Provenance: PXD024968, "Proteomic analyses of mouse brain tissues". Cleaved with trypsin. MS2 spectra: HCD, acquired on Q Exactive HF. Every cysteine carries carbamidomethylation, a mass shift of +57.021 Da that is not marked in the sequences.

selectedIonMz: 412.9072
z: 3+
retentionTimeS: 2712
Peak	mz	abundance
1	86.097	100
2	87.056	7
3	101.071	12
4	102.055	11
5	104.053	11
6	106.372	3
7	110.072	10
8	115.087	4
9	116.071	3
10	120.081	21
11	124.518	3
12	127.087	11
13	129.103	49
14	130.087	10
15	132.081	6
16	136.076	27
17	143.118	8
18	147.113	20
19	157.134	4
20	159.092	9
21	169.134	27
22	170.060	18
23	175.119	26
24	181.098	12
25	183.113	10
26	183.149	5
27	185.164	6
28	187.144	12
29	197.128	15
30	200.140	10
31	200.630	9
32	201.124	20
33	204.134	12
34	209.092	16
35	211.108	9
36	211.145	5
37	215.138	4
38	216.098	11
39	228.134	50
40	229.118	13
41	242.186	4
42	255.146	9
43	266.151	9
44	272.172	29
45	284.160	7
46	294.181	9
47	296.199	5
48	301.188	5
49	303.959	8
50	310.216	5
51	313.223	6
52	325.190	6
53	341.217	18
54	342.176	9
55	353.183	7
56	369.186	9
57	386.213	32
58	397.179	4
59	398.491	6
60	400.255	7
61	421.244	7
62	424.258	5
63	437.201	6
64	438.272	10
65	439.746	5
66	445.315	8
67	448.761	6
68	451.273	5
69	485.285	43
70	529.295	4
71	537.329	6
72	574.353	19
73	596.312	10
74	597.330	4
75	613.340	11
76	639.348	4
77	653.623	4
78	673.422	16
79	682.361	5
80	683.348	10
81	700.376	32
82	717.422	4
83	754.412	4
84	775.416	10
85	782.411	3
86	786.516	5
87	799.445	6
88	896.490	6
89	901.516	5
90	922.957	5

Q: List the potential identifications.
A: LNIPVSQVNPR - 99%

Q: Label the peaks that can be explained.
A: 86.097 imm L/I; 87.056 imm N; 101.071 imm Q; 169.134 internal PV-CO; 175.119 y1; 183.149 internal IP-CO; 197.128 internal PV; 200.140 a2; 211.108 b2-NH3; 211.145 internal IP; 216.098 internal SQ; 228.134 b2; 255.146 y2-NH3; 266.151 internal PVS-H2O; 272.172 y2; 284.160 internal PVS; 313.223 a3; 325.190 internal NIP; 341.217 b3; 342.176 y6-NH3(2+); 369.186 y3-NH3; 386.213 y3; 421.244 b4-NH3; 424.258 internal NIPV; 438.272 b4; 439.746 y8-H2O(2+); 485.285 y4; 537.329 b5; 596.312 y5-NH3; 613.340 y5; 682.361 y6-H2O; 683.348 y6-NH3; 700.376 y6; 782.411 y7-NH3; 799.445 y7; 896.490 y8

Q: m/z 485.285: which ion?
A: The ion at m/z 485.285 is y4, corresponding to the last 4 residues (VNPR), charge 1+.

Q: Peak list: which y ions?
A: y1, y2, y3, y4, y5, y6, y7 and y8.

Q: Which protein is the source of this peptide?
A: Sodium/potassium-transporting ATPase subunit alpha-2 (Atp1a2, Q6PIE5), residues 645 to 655; the same sequence is also encoded elsewhere (other genes: 1).